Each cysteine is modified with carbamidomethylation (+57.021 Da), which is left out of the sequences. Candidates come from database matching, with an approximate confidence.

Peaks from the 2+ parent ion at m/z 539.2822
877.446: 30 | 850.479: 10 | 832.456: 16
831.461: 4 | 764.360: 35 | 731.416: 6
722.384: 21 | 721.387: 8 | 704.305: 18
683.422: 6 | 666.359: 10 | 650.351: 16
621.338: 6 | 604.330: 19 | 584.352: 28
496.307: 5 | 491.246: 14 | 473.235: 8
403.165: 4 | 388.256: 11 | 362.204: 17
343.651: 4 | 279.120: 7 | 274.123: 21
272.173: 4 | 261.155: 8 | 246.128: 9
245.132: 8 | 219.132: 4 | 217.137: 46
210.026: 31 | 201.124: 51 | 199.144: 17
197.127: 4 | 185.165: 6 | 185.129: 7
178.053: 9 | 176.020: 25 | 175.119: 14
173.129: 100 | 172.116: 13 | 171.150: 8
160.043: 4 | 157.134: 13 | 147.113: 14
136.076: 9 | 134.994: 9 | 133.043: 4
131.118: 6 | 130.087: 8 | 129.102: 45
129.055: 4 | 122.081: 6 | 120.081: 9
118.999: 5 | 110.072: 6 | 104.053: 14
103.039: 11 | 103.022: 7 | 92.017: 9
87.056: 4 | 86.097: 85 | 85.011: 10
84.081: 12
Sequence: SIICIETNK
Confidence: near certain
Lower-ranked matches: -
Monoisotopic mass: 1076.5536 Da | Cleavages seen: 7 of 8 | Protein match: Histidine protein methyltransferase 1 (HPM1, P40481) | Residues: 366-374 | Order not fixed by the main ion series: S1-I2
Annotation: 84.081: imm K-NH3, 86.097: imm L/I, 87.056: imm N, 129.102: y1-H2O, 130.087: y1-NH3, 133.043: imm C(cam), 147.113: y1, 173.129: a2, 201.124: b2, 246.128: y4++, 261.155: y2, 274.123: IC internal, 362.204: y3, 403.165: CIE internal, 473.235: y4-H2O, 491.246: y4, 604.330: y5, 764.360: y6, 877.446: y7

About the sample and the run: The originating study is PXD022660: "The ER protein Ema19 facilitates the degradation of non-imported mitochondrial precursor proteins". Species listed for the study: Chlamydomonas reinhardtii and Saccharomyces cerevisiae. enzyme=trypsin. These spectra were measured on Q Exactive HF. Processing: isotope clusters collapsed and converted to charge 1; other peaks left as measured.